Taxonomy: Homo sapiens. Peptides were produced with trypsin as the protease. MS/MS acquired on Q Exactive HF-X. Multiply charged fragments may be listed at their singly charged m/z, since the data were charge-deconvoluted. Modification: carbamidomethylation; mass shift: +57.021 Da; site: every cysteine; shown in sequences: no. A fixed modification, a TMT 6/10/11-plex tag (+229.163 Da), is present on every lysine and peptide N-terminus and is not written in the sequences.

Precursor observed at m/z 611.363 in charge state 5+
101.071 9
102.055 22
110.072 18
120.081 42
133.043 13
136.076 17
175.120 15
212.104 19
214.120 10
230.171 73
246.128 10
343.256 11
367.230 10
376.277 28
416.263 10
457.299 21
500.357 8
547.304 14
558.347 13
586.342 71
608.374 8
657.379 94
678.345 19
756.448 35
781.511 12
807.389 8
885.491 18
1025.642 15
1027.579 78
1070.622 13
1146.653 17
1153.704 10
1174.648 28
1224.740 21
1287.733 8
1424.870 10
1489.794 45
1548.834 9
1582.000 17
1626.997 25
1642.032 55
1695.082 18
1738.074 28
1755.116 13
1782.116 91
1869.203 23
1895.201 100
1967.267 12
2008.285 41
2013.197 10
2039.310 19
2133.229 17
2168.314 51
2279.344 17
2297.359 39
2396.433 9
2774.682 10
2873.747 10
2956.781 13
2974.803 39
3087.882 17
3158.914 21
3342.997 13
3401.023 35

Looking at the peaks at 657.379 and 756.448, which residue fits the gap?
The residue matching the gap of 99.069 is valine (V), residue mass 99.068.

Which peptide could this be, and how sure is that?
INEAVECLLSLKAQYKEK
Confidence: almost certain

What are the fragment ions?
y1 376.277, y4 1025.642, y5 1153.704, y6 1224.740, y7 1582.000, y8 1695.082, y9 1782.116, y10 1895.201, y11 2008.285, y12 2168.314, y13 2297.359, y14 2396.433, b1 343.256, b2 457.299, b3 586.342, b4 657.379, b5 756.448, b6 885.491, y13-H2O 2279.344, a3 558.347, Q immonium 101.071, E immonium 102.055, C(cam) immonium 133.043, Y immonium 136.076, tag ion 230.171

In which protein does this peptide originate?
Bifunctional glutamate/proline--tRNA ligase (EPRS1, P07814), residues 850 to 867.

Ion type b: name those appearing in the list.
b1, b2, b3, b4, b5 and b6.

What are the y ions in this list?
y1, y4, y5, y6, y7, y8, y9, y10, y11, y12, y13 and y14.

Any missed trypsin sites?
No cut occurred after K12 and K16, so the count is 2.